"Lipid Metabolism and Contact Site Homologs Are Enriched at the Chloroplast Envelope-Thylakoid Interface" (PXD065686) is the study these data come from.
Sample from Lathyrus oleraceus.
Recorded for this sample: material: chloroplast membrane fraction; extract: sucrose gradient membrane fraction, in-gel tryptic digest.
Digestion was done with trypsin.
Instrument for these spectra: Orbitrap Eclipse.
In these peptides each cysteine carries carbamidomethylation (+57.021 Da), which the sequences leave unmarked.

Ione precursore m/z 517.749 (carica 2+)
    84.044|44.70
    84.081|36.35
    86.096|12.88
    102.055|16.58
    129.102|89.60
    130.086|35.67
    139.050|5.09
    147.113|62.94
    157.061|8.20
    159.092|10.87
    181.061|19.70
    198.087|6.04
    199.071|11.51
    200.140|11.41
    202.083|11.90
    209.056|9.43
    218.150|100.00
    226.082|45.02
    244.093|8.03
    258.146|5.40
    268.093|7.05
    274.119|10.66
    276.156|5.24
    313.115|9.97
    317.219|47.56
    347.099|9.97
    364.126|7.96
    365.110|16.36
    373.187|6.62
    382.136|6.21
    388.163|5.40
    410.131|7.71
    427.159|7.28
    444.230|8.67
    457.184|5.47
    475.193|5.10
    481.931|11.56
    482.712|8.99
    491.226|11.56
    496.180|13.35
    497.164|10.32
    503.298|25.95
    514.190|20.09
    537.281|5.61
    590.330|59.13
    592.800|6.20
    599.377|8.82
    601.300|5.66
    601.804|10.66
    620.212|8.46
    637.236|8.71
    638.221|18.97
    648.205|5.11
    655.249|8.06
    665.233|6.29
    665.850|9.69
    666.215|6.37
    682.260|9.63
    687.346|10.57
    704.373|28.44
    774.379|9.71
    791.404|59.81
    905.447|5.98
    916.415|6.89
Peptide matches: {"ENSNSWVAK": 0.99}
Mods: none
Elemental formula: C44H67N13O16
Calculated monoisotopic mass: 1033.4829 Da
Explained intensity: 70%
Bond coverage: 8 of 8
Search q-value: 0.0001
Protein: Photosystem II repair protein PSB27-H1, chloroplastic (KIW84_070972, A0A9D4VHL1)
Position in protein: 103-111
Organism: Pisum sativum
Neutral mass: 1033.483 Da
Order not shown by the fragments: none
Explained peaks:
    84.044|44.70 <Imm-E-H2O>
    84.081|36.35 <Imm-K-NH3>
    86.096|12.88 <?>
    102.055|16.58 <a1>
    129.102|89.60 <y1-H2O>
    130.086|35.67 <y1-NH3>
    139.050|5.09 <?>
    147.113|62.94 <y1>
    157.061|8.20 <?>
    159.092|10.87 <Imm-W>
    181.061|19.70 <?>
    198.087|6.04 <?>
    199.071|11.51 <?>
    200.140|11.41 <y2-H2O>
    202.083|11.90 <internal NS>
    209.056|9.43 <?>
    218.150|100.00 <y2>
    226.082|45.02 <b2-H2O>
    244.093|8.03 <b2>
    258.146|5.40 <?>
    268.093|7.05 <?>
    274.119|10.66 <internal SW>
    276.156|5.24 <?>
    313.115|9.97 <b3-H2O>
    317.219|47.56 <y3>
    347.099|9.97 <?>
    364.126|7.96 <?>
    365.110|16.36 <?>
    373.187|6.62 <internal SWV>
    382.136|6.21 <?>
    388.163|5.40 <internal NSW>
    410.131|7.71 <?>
    427.159|7.28 <b4-H2O>
    444.230|8.67 <?>
    457.184|5.47 <?>
    475.193|5.10 <internal SNSW>
    481.931|11.56 <?>
    482.712|8.99 <?>
    491.226|11.56 <?>
    496.180|13.35 <?>
    497.164|10.32 <?>
    503.298|25.95 <y4>
    514.190|20.09 <b5-H2O>
    537.281|5.61 <?>
    590.330|59.13 <y5>
    592.800|6.20 <?>
    599.377|8.82 <?>
    601.300|5.66 <?>
    601.804|10.66 <?>
    620.212|8.46 <?>
    637.236|8.71 <?>
    638.221|18.97 <?>
    648.205|5.11 <?>
    655.249|8.06 <?>
    665.233|6.29 <?>
    665.850|9.69 <?>
    666.215|6.37 <?>
    682.260|9.63 <?>
    687.346|10.57 <y6-NH3>
    704.373|28.44 <y6>
    774.379|9.71 <y7-NH3>
    791.404|59.81 <y7>
    905.447|5.98 <y8>
    916.415|6.89 <?>